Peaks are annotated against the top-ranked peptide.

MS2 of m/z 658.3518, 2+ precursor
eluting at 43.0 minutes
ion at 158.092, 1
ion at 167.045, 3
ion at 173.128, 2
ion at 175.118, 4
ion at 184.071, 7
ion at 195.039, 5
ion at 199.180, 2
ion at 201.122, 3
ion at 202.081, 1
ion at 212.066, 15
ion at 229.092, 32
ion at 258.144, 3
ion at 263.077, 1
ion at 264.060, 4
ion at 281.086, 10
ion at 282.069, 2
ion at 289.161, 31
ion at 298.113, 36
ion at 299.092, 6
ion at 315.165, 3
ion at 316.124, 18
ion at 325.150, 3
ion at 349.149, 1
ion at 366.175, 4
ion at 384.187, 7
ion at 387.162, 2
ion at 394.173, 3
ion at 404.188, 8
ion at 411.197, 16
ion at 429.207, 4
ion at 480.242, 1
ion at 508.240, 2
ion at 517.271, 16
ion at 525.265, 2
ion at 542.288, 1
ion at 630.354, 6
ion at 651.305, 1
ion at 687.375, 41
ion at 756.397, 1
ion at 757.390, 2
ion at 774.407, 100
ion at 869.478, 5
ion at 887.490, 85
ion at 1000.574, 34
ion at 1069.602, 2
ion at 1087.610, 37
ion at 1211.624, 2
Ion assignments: y8 at 774.407, y9 at 887.490, y7 at 687.375, y11 at 1087.610, b3-H2O at 298.113, y10 at 1000.574, b2 at 229.092, y3 at 289.161, b3 at 316.124, b4-H2O at 411.197, y5 at 517.271, b2-NH3 at 212.066, y4 at 404.188, internal NS-H2O at 184.071, y6 at 630.354, y9-H2O at 869.478, b4 at 429.207, y1 at 175.118, internal NSL at 315.165, internal SL at 201.122, internal LSG at 258.144, internal SL-CO at 173.128, b5-NH3 at 525.265, y4-NH3 at 387.162, y11-H2O at 1069.602, b5 at 542.288, y8-H2O at 756.397, internal NS at 202.081, y1-NH3 at 158.092
Proposed sequence: NNSLLSGIIDGGR
Assignment confidence: near certain
Other possibilities: none found
Modified residues: none; Theoretical neutral mass: 1314.6892 Da; Cleavages seen: 10 of 12; Observed mass: 1314.689 Da; Order taken from the database: none

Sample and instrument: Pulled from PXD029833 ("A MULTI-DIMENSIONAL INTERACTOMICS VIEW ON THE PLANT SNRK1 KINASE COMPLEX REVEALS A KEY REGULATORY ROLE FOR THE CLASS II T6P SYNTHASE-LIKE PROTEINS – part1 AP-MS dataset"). The sample analysed here came from Arabidopsis thaliana. Peptides were produced with trypsin as the protease.